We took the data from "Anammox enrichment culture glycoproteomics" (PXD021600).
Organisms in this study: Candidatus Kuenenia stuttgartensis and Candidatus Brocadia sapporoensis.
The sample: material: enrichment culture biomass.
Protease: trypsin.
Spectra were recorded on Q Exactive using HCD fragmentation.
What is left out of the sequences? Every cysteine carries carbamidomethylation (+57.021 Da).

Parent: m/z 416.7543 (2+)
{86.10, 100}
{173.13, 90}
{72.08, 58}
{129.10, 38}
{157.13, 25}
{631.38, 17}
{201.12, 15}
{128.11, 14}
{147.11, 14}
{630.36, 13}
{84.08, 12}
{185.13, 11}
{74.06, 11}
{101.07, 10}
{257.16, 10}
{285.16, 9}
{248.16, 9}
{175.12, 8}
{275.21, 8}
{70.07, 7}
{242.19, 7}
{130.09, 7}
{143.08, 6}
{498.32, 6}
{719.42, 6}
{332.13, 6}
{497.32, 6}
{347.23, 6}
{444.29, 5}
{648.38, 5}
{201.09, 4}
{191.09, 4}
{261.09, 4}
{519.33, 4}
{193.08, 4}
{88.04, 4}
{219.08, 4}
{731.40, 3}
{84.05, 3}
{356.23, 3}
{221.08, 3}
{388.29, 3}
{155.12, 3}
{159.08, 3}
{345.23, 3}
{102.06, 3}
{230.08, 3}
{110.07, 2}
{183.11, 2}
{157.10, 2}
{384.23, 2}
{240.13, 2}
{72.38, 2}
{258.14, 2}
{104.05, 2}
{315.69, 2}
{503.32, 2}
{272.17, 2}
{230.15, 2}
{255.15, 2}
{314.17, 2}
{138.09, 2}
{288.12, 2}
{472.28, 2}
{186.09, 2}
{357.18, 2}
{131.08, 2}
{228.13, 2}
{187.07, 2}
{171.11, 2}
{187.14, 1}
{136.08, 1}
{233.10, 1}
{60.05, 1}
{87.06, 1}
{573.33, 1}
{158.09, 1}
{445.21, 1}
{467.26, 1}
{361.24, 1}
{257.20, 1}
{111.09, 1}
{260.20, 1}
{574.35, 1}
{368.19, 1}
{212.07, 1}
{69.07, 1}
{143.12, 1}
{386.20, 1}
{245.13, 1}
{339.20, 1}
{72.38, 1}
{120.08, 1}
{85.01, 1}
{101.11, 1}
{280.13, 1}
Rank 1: LAEMLKK
Assignment confidence: 99%
Elemental formula: C37H69N9O10S
Precursor error: +6.3 ppm
Backbone bonds with an ion: 6 of 6
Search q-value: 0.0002
Observed mass: 831.494 Da
Stretches of unproven order: none
Annotated peaks: {"imm. E-H2O": 84.05, "imm. K-NH3": 84.08, "imm. L/I": 86.10, "imm. K": 101.11, "imm. E": 102.06, "imm. M": 104.05, "y1-H2O": 129.10, "y1-NH3": 130.09, "y1": 147.11, "a2": 157.13, "b2": 185.13, "y2-H2O": 257.20, "y2": 275.21, "b3": 314.17, "y5-H2O^2": 315.69, "int(AEM)": 332.13, "y3": 388.29, "b4": 445.21, "y4": 519.33, "y5-H2O": 630.36, "y5": 648.38, "y6": 719.42}
Probable second peptide in the scan: VTGEVAVR, 2+, precursor 415.74. Ions: y1 175.12, b2 201.12, b3 258.14, y3 345.23, y4 444.29, y5 573.33, y7 731.40